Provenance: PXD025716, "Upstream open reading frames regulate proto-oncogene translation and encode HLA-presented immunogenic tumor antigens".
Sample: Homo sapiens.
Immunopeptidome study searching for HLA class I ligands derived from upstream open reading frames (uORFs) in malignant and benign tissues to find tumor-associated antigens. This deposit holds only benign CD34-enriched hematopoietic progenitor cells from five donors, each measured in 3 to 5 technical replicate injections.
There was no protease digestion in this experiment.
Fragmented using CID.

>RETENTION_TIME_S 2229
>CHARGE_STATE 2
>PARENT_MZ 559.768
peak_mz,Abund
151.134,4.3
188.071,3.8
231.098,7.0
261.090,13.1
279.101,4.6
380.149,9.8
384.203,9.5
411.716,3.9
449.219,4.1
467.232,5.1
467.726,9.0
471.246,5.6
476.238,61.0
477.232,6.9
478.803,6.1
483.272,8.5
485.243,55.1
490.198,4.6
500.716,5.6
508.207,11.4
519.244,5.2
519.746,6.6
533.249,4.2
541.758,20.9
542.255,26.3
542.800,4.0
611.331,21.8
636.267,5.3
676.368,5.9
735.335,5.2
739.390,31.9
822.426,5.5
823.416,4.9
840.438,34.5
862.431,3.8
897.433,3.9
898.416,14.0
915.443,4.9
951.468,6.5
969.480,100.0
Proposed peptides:
1. VFHVQQTEM: 0.99
Chemical formula: C49H75N13O15S; Calculated monoisotopic mass: 1117.5226 Da; Matched intensity: 73%; Bonds covered: 6 of 8; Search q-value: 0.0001; Protein's organism: Homo sapiens; Neutral mass: 1117.521 Da
Labelled peaks: {"y2": 279.101, "y3": 380.149, "y4": 508.207, "y5": 636.267, "y6": 735.335, "b3": 384.203, "b4": 483.272, "b5": 611.331, "b6": 739.390, "b7": 840.438, "b8": 969.480, "b8^2": 485.243, "y2-H2O": 261.090, "y4-H2O": 490.198, "b7-H2O": 822.426, "b7-NH3": 823.416, "b7-H2O^2": 411.716, "b8-H2O": 951.468, "b8-H2O^2": 476.238, "int TE": 231.098}